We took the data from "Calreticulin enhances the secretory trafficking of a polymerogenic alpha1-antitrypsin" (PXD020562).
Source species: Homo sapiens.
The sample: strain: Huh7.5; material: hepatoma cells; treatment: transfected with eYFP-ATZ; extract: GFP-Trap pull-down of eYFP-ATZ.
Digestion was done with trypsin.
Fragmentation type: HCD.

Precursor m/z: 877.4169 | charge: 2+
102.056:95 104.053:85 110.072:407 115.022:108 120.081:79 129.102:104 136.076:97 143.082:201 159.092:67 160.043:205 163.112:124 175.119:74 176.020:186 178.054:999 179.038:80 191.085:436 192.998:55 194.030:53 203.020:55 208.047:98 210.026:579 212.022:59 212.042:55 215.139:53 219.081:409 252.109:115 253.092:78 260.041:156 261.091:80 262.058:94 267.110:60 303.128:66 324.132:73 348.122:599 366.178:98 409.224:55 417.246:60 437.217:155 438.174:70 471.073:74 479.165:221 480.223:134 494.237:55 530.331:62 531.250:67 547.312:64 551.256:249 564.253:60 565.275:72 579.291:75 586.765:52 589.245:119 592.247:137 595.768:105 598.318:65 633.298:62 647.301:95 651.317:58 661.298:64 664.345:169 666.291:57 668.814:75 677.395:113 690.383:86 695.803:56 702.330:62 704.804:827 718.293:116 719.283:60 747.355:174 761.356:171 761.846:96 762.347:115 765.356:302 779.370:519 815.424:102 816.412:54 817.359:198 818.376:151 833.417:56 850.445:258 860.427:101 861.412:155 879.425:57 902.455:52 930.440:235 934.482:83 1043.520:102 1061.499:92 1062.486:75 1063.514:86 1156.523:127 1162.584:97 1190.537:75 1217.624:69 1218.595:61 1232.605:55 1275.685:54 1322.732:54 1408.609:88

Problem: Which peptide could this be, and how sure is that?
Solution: SMEMLVEHQAHDILT
ID confidence: 99%
Also possible: -

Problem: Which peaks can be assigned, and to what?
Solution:
704.804	b12(2+)
348.122	b3
191.085	a2
219.081	b2
110.072	imm. H
479.165	b4
761.356	b13(2+)
437.217	internal AHDI
592.247	b5
1156.523	b10
366.178	internal VEH
1162.584	y10
647.301	b11(2+)
102.056	y1-H2O
1408.609	b12
1063.514	y9
104.053	imm. M
934.482	y8
324.132	internal AHD
598.318	y5
564.253	a5
695.803	b12-H2O(2+)
494.237	internal VEHQ
1275.685	y11
215.139	y2-H2O

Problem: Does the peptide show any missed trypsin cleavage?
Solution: None present.

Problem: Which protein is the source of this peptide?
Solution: 26S proteasome non-ATPase regulatory subunit 13 (PSMD13, Q9UNM6), residues 362 to 376.

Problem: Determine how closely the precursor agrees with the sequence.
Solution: Using the theoretical m/z of 877.4160, one obtains an error of +1.0 ppm.